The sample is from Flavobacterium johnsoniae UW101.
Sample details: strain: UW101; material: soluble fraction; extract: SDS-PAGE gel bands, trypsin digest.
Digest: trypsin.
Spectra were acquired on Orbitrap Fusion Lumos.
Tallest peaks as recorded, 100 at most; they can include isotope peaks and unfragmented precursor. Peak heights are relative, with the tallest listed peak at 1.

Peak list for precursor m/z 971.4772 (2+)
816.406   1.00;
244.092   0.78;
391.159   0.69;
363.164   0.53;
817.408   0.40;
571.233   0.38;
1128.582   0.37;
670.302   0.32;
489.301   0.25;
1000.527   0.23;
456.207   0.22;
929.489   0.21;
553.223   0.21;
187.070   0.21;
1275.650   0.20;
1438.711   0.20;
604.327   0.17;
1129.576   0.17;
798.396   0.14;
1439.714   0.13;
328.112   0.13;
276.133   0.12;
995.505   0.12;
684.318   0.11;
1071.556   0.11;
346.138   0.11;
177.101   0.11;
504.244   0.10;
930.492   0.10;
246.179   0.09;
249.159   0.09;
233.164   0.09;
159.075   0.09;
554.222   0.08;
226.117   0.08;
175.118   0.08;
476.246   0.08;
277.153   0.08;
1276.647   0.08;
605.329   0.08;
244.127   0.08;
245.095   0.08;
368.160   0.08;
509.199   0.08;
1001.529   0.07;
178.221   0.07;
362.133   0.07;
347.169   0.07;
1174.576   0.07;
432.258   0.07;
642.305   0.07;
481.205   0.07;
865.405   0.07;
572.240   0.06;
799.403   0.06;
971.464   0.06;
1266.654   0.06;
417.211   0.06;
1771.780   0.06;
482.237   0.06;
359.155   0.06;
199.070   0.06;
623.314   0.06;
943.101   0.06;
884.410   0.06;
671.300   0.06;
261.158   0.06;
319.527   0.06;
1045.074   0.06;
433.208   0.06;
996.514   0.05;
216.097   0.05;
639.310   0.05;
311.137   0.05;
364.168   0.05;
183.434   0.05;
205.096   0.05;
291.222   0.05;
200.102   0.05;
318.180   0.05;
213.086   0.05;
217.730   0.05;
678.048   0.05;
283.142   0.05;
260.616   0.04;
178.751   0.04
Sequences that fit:
1) DAGFIYFGAALPN(deam)DKDVK (prob. 99%)
Modifications: deamidation on N13
Molecular formula: C90H132N20O28
Intensity explained: 78%
Backbone bonds with an ion: 13 of 17
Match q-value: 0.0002
Protein match: Peptidase family M16 domain protein (Fjoh_2253, A5FHP1)
Position in protein: 332-349
Protein's organism: Flavobacterium johnsoniae
Observed mass: 1940.940 Da
Residues whose order the peaks leave open: D1-A2, P12-N13, K15-D16, V17-K18
Explained peaks:
| m/z | ion |
|---|---|
| 816.406 | y7 |
| 244.092 | b3 |
| 391.159 | b4 |
| 363.164 | a4 |
| 817.408 | y7 isotope |
| 571.233 | internal PN(deam)DKD |
| 1128.582 | y11 |
| 670.302 | internal PN(deam)DKDV |
| 489.301 | y4 |
| 1000.527 | y9 |
| 456.207 | internal PN(deam)DK |
| 929.489 | y8 |
| 187.070 | b2 |
| 1275.650 | y12 |
| 1438.711 | y13 |
| 604.327 | y5 |
| 1129.576 | y11 isotope |
| 798.396 | y7-H2O |
| 1439.714 | y13 isotope |
| 328.112 | internal PN(deam)D |
| 276.133 | internal AGF |
| 1071.556 | y10 |
| 177.101 | internal GF-CO |
| 504.244 | b5 |
| 930.492 | y8 isotope |
| 246.179 | y2 |
| 249.159 | internal IY-CO |
| 233.164 | internal FI-CO |
| 159.075 | a2 |
| 476.246 | a5 |
| 277.153 | internal IY |
| 1276.647 | y12 isotope |
| 605.329 | y5 isotope |
| 244.127 | internal DK |
| 245.095 | b3 isotope |
| 368.160 | internal YFG |
| 1001.529 | y9 isotope |
| 347.169 | internal FGAA |
| 572.240 | internal PN(deam)DKD isotope |
| 799.403 | y7-H2O isotope |
| 359.155 | internal N(deam)DK |
| 671.300 | internal PN(deam)DKDV isotope |
| 261.158 | internal FI |
| 216.097 | a3 |
| 311.137 | internal YF |
| 364.168 | a4 isotope |
| 205.096 | internal GF |
| 200.102 | internal GAA |
| 318.180 | internal GFI |
| 213.086 | internal PN(deam) |
| 283.142 | internal YF-CO |